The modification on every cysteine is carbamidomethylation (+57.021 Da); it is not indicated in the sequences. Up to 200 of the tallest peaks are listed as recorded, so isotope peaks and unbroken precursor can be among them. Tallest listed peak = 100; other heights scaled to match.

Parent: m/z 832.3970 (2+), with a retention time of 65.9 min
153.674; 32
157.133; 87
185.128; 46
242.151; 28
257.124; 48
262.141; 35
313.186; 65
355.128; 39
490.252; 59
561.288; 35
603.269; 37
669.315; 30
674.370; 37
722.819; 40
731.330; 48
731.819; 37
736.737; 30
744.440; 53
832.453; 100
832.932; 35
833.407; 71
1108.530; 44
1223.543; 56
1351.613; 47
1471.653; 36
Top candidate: ALQQDTDAM[Oxidation]LADIDK
Reliability: confident, 99%
Mass error: +1.4 ppm; Bond coverage: 8 of 14; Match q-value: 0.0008; Protein's organism: Ramazzottius varieornatus; Observed mass: 1662.779 Da; Order not fixed by the main ion series: A1-L2, T6-M9, D12-I13, D14-K15
Fragment assignments: y2 at 262.14, y4 at 490.25, y5 at 561.29, y6 at 674.37, y10 at 1108.53, y11 at 1223.54, y12 at 1351.61, b2 at 185.13, b3 at 313.19, y11-18^2 at 603.27, y13-18^2 at 731.33, y13-17^2 at 731.82, a2 at 157.13, internal LQ at 242.15, internal QQ at 257.12

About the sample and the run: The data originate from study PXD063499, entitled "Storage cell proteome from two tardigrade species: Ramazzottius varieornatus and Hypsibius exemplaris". Organisms in this study: Ramazzottius varieornatus and Hypsibius exemplaris. The sample: material: storage cells; treatment: starved 48 h. Proteolytic enzyme: trypsin. Acquired on Orbitrap Exploris 480 with HCD.